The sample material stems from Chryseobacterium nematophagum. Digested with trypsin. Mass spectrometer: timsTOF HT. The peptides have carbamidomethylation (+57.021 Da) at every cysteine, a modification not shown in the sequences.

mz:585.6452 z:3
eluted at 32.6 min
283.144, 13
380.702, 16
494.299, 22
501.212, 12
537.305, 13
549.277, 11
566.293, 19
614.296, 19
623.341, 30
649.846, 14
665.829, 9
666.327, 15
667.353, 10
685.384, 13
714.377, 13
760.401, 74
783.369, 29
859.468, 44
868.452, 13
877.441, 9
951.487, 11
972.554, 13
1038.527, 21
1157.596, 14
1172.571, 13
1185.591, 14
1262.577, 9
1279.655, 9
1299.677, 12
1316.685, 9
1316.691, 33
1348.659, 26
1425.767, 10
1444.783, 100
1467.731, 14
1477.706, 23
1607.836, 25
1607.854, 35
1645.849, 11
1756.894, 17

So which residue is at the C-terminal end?
Lysine, written K.

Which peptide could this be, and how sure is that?
FYKENTLVHQ(+0.98)SFIK
Conf.: very strong

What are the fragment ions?
494.299 → y4
623.341 → y5
760.401 → y6
380.702 → y6^2
859.468 → y7
972.554 → y8
537.305 → y9^2
1316.685 → y11
1444.783 → y12
1607.836 → y13
783.369 → b6
1348.659 → b11
649.846 → y11-H2O^2
714.377 → y12-NH3^2
665.829 → b11-H2O^2
1477.706 → b12-H2O
283.144 → a2
501.212 → int HQ(+0.98)SF
666.327 → b11-H2O^2 iso1

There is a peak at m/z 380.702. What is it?
m/z 380.702 is identified as y6^2, representing the last 6 residues (HQSFIK), charge 2+.

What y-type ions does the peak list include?
y4, y5, y6, y7, y8, y9, y11, y12 and y13.